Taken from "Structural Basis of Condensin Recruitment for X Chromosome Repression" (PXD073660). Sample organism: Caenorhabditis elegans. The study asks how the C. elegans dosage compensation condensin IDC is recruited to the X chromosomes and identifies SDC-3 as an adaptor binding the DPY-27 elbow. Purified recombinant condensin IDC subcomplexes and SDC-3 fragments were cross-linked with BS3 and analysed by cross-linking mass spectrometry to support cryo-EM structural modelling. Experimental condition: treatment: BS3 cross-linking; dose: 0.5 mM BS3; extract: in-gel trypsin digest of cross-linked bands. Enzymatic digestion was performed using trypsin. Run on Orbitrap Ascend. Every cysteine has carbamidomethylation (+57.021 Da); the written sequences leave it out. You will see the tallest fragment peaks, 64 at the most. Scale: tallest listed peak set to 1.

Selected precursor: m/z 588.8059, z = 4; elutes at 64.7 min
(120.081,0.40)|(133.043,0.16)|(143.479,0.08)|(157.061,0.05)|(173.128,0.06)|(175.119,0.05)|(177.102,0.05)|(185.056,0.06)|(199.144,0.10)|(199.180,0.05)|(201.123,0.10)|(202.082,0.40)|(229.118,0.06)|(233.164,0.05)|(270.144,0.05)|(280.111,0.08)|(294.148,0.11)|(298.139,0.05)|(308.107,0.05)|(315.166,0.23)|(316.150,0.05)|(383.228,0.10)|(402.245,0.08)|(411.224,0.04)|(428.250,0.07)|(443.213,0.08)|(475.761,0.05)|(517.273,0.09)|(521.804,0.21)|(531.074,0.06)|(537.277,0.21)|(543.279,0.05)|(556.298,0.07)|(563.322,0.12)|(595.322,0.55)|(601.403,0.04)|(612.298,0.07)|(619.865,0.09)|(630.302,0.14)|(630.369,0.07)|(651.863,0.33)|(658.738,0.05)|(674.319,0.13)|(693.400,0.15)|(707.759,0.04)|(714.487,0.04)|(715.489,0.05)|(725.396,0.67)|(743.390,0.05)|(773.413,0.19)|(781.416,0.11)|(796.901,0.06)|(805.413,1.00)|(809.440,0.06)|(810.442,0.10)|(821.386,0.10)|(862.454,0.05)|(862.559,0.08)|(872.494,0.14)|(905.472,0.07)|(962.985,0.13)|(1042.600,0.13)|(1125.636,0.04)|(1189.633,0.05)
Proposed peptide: SNILDSICFIM(+15.99)GINKLDNIR - 99%
Mods: oxidation on M11
Calculated mass: 2351.1977 Da
Mass error: -1.4 ppm
Cleavages seen: 13 of 19
Ions assigned: {"y1": 175.119, "y3": 402.245, "y4": 517.273, "y7": 872.494, "y9": 1042.600, "y9(2+)": 521.804, "y10": 1189.633, "y10(2+)": 595.322, "y11(2+)": 651.863, "y12(2+)": 725.396, "y13(2+)": 805.413, "y13(3+)": 537.277, "y15(2+)": 905.472, "y16(2+)": 962.985, "b2": 202.082, "b3": 315.166, "b4": 428.250, "b5": 543.279, "b7": 743.390, "y10-CH4SO": 1125.636, "y10-CH4SO(2+)": 563.322, "y11-CH4SO(2+)": 619.865, "y12-CH4SO(2+)": 693.400, "y13-CH4SO(2+)": 773.413, "y13-NH3(2+)": 796.901, "b2-NH3": 185.056, "b3-NH3": 298.139, "b4-NH3": 411.224, "b6-H2O": 612.298, "int. SI-CO": 173.128, "int. SI": 201.123, "int. LD": 229.118, "int. CF-CO": 280.111, "int. CF": 308.107, "int. LDS": 316.150, "F immonium": 120.081, "C(cam) immonium": 133.043}